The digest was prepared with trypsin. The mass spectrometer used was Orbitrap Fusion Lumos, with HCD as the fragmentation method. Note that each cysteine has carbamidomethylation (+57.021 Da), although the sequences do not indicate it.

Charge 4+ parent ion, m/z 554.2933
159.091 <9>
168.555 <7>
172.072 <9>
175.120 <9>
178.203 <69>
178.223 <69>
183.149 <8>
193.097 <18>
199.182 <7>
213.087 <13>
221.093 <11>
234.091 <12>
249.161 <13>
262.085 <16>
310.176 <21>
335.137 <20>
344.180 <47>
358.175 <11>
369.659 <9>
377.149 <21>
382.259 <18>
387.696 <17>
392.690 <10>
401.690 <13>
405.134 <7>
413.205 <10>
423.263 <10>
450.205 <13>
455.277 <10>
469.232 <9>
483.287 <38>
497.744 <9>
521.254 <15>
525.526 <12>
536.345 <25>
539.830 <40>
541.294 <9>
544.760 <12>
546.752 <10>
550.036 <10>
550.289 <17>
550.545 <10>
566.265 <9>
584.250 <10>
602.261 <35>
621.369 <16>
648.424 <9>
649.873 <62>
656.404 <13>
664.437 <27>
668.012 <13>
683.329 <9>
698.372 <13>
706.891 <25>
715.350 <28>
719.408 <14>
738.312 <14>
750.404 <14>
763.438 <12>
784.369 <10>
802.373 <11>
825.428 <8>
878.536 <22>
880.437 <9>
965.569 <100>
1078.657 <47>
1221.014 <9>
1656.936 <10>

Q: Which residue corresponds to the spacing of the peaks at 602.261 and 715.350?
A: gap=113.089; residue=leucine or isoleucine (L/I); residue mass=113.084

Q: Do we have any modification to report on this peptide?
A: No, nothing to report.

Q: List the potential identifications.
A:
* CTKPDLSNGYISDVKLLYK (high)

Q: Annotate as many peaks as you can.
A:
- 172.072: internal NG
- 193.097: internal GY-CO
- 213.087: internal PD
- 221.093: internal GY
- 234.091: a2
- 262.085: b2
- 310.176: y2
- 335.137: internal NGY
- 358.175: b6++
- 382.259: y6++
- 392.690: b7-H2O++
- 401.690: b7++
- 413.205: internal PDLS
- 423.263: y3
- 450.205: b8-NH3++
- 483.287: y8++
- 536.345: y4
- 539.830: y9++
- 550.036: prec-NH3++++
- 550.289: prec-NH3++++ 13C
- 550.545: prec-NH3++++ 13C2
- 584.250: b5-H2O
- 602.261: b5
- 621.369: y10++
- 649.873: y11++
- 664.437: y5
- 698.372: y12-NH3++
- 706.891: y12++
- 715.350: b6
- 750.404: y13++
- 784.369: b7-H2O
- 802.373: b7
- 878.536: y7
- 965.569: y8
- 1078.657: y9